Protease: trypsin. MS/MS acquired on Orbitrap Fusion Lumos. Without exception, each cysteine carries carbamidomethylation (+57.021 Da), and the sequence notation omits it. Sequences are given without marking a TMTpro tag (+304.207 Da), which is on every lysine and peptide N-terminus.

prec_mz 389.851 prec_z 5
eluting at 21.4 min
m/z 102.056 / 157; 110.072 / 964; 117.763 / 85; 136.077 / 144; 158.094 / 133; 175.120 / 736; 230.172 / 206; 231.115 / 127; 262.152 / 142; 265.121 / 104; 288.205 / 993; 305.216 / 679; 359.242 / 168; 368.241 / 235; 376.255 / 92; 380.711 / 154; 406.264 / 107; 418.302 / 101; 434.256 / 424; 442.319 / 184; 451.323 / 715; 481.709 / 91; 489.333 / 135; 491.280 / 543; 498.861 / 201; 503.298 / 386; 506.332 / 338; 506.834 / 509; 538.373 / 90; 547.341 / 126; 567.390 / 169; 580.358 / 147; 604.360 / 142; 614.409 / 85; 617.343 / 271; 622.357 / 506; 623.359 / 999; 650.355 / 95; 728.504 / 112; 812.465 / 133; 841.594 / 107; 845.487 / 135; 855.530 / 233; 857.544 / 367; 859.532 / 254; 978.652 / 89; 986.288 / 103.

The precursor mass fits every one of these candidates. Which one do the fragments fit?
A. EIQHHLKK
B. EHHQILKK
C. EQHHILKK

A, sequence EIQHHLKK. b and y ions matched to peaks: 7 for A, 4 for B and 4 for C.

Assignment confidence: 0.99
Fragment assignments: 451.323: y1; 442.319: y2++; 498.861: y3++; 567.390: y4++; 434.256: b1; 547.341: b2; 812.465: b4; 406.264: a1; 102.056: Imm-E; 110.072: Imm-H; 305.216: whole tag